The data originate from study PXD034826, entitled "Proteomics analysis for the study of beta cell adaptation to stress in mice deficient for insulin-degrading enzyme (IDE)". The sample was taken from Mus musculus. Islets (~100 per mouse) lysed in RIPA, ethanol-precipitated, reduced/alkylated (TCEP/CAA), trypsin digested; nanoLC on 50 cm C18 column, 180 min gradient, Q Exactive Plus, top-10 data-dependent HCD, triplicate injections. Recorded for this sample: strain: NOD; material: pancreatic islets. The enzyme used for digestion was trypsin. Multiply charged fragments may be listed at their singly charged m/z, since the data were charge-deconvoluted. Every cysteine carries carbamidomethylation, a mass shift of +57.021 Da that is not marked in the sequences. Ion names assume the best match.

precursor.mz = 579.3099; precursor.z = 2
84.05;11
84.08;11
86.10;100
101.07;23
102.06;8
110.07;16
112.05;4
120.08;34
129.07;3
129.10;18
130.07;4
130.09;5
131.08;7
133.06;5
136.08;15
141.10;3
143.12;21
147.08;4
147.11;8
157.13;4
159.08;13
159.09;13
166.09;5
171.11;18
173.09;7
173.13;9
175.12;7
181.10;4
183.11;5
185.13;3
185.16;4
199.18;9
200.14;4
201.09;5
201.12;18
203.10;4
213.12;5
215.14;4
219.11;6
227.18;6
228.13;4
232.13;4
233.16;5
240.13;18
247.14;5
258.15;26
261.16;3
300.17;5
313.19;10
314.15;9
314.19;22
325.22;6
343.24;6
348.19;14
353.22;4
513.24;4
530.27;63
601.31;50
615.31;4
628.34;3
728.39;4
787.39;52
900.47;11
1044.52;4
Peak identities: 86.10 [imm(L/I)], 143.12 [a2+], 159.09 [imm(W)], 171.11 [b2+], 173.13 [int SL-CO], 175.12 [y1+], 183.11 [int SL-H2O], 201.12 [int SL], 240.13 [b3-H2O+], 258.15 [b3+], 300.17 [int LW], 353.22 [b4-H2O+], 513.24 [y5-NH3+], 530.27 [y5+], 601.31 [y6+], 628.34 [b6+], 787.39 [y7+], 900.47 [y8+], 1044.52 [y10+]
Assignment: LGSLWAPSGNR
Probability correct: 90%
Modifications: none
Molecular formula: C51H80N16O15
Monoisotopic mass: 1156.5989 Da
Cleavages seen: 7 of 10
From protein: Antigen peptide transporter 1 (Tap1, P21958)
Protein positions: 133-143
Species: Mus musculus
Precursor neutral mass: 1156.605 Da